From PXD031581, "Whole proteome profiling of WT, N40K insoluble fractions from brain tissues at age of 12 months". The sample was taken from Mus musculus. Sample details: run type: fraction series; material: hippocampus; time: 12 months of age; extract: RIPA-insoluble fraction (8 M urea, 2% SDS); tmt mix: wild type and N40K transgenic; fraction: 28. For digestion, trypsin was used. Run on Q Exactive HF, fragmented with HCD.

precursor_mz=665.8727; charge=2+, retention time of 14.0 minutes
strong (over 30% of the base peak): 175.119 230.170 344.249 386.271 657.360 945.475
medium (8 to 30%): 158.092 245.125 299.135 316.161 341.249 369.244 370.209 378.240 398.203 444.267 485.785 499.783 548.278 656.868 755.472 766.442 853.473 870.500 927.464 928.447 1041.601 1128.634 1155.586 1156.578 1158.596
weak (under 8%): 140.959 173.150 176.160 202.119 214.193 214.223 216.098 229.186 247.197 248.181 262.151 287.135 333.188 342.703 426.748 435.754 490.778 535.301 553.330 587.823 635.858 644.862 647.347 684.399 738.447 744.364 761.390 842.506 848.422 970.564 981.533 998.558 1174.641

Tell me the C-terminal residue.
Arginine, R.

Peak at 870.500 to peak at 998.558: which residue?
It works out to 128.058, which fits glutamine (Q) (residue mass 128.059).

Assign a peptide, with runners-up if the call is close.
(+229.16)-RPSNVSQASR (prob. 99%)

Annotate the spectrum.
158.092 y1-NH3, 175.119 y1, 216.098 int(SQ), 230.170 intact tag, 245.125 y2-NH3, 262.151 y2, 287.135 int(SQA), 299.135 int(PSN), 316.161 y3-NH3, 333.188 y3, 386.271 b1, 398.203 int(PSNV), 426.748 b6-H2O 2+, 435.754 b6 2+, 490.778 b7-H2O 2+, 499.783 b7 2+, 535.301 b8 2+, 548.278 y5, 553.330 b3-NH3, 647.347 y6, 656.868 precursor-H2O 2+, 657.360 precursor-NH3 2+, 684.399 b4, 744.364 y7-NH3, 761.390 y7, 766.442 b5-NH3, 842.506 a6, 848.422 y8, 853.473 b6-NH3, 870.500 b6, 927.464 y9-H2O, 928.447 y9-NH3, 945.475 y9, 970.564 a7, 981.533 b7-NH3, 998.558 b7